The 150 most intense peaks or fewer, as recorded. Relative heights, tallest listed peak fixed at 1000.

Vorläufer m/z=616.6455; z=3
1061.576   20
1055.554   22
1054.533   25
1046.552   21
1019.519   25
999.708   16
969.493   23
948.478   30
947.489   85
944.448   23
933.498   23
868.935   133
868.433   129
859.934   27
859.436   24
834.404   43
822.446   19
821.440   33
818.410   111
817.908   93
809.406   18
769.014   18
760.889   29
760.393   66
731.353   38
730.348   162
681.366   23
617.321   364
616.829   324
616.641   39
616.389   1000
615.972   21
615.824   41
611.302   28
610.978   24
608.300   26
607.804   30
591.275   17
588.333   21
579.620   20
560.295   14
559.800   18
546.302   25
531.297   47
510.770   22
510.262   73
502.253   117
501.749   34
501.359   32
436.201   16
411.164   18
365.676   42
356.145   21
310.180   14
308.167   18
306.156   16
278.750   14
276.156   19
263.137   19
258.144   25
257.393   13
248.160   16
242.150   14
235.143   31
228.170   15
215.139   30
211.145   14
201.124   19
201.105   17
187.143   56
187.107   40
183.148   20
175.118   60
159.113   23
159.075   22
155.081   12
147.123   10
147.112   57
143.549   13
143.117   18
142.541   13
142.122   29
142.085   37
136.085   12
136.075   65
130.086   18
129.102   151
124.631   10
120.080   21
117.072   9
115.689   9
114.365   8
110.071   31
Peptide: KVKEQYQDVPMPEEK
ID confidence: 0.99
Other possibilities: none
Modified residues: none | Molecular formula: C81H130N20O27S | Theoretical neutral mass: 1846.9135 Da | Precursor mass error: +0.6 ppm | Intensity explained: 20% | Bond coverage: 7 of 14 | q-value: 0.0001 | Organism: Homo sapiens | Observed mass: 1846.915 Da | Order not shown by the fragments: K1-V2, K3-Q7, P10-M11, P12-E13
Peaks accounted for: 147.112 = y1, 276.156 = y2, 502.253 = y4, 730.348 = y6, 365.676 = y6++, 944.448 = y8, 228.170 = b2, 1019.519 = b8, 510.262 = b8++, 559.800 = b9++, 129.102 = y1-H2O, 130.086 = y1-NH3, 258.144 = y2-H2O, 211.145 = b2-NH3, 501.749 = b8-NH3++, 610.978 = precursor-NH3+++, 356.145 = int(PEE), 136.075 = immonium Y, 731.353 = y6 13C

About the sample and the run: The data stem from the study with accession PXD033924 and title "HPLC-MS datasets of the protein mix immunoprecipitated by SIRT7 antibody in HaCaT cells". Sample: Homo sapiens. SIRT7 (or control IgG) co-immunoprecipitation with crosslinked protein A/G magnetic beads; SDS-PAGE, Coomassie staining, in-gel trypsin digestion, ZipTip C18 cleanup; Orbitrap Fusion LC-MS/MS, Proteome Discoverer search. Conditions of this sample: strain: HaCaT; material: keratinocyte cell lysate; medium: DMEM with 10% fetal bovine serum. Peptides were produced with trypsin as the protease. Instrument = Orbitrap Fusion; fragmentation = HCD.